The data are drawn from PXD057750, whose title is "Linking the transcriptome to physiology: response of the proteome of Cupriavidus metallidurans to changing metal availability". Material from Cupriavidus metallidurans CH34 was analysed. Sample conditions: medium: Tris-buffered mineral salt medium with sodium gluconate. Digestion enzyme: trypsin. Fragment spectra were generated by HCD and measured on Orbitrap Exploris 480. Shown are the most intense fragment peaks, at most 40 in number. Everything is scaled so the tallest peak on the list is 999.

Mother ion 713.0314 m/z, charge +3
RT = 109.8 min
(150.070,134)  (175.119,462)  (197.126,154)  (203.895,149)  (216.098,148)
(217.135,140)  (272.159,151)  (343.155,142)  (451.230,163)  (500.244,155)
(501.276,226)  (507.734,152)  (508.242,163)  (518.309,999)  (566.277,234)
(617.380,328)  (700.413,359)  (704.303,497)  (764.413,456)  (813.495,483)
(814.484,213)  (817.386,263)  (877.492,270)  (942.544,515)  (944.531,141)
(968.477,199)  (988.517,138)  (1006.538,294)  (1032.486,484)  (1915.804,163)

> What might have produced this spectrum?
VRDEM[Oxidation]GLTNVEIM[Oxidation]VPFVR (prob. 99%)

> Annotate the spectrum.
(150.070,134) [unassigned]  (175.119,462) [y1+]  (197.126,154) [unassigned]  (203.895,149) [unassigned]  (216.098,148) [int. TN]
(217.135,140) [unassigned]  (272.159,151) [int. GLT]  (343.155,142) [unassigned]  (451.230,163) [unassigned]  (500.244,155) [b4+]
(501.276,226) [y4-NH3+]  (507.734,152) [b9-H2O++]  (508.242,163) [unassigned]  (518.309,999) [y4+]  (566.277,234) [b10++]
(617.380,328) [y5+]  (700.413,359) [y6-CH4SO+]  (704.303,497) [b6+]  (764.413,456) [y6+]  (813.495,483) [y7-CH4SO+]
(814.484,213) [unassigned]  (817.386,263) [b7+]  (877.492,270) [y7+]  (942.544,515) [y8-CH4SO+]  (944.531,141) [unassigned]
(968.477,199) [b9-CH4SO+]  (988.517,138) [y8-H2O+]  (1006.538,294) [y8+]  (1032.486,484) [b9+]  (1915.804,163) [unassigned]